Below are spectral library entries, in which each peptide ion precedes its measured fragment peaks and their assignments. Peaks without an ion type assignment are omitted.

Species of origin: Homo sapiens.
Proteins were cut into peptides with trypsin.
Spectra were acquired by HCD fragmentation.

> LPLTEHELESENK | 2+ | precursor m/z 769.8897
129.103 ... 0.85 y1-H2O
130.087 ... 0.21 y1-NH3
147.113 ... 0.31 y1
183.150 ... 0.94 a2
211.145 ... 0.95 b2
217.083 ... 0.09 int ES
244.129 ... 0.35 y2-NH3
249.100 ... 0.12 int EH-H2O
261.157 ... 1.00 y2
267.109 ... 0.24 int EH
294.182 ... 0.28 int PLT-H2O
306.220 ... 0.46 b3-H2O
312.193 ... 0.26 int PLT
324.229 ... 0.12 b3
380.195 ... 0.09 int HEL
407.267 ... 0.10 b4-H2O
441.238 ... 0.13 int PLTE
477.233 ... 0.92 y4
606.276 ... 0.25 y5
719.358 ... 0.46 y6
820.426 ... 0.44 b7
848.405 ... 0.25 y7
985.458 ... 0.92 y8
1062.556 ... 0.29 b9
1114.506 ... 0.35 y9
1260.616 ... 0.10 b11-H2O
1328.640 ... 0.32 y11
Confidence: confident

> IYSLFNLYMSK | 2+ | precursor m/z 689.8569
104.053 ... 0.05 imm. M
120.081 ... 0.44 imm. F
129.102 ... 0.03 y1-H2O
136.075 ... 1.00 imm. Y
147.112 ... 0.06 y1
173.128 ... 0.19 int SL-CO
201.123 ... 0.16 int SL
234.144 ... 0.14 y2
249.159 ... 0.98 a2
251.102 ... 0.05 int YS
277.154 ... 0.35 b2
346.175 ... 0.18 b3-H2O
364.185 ... 0.19 b3
528.246 ... 0.11 y4
641.327 ... 0.10 y5
755.371 ... 0.15 y6
902.440 ... 0.41 y7
1015.523 ... 0.11 y8
1102.557 ... 0.77 y9
1265.616 ... 0.14 y10
Confidence: confident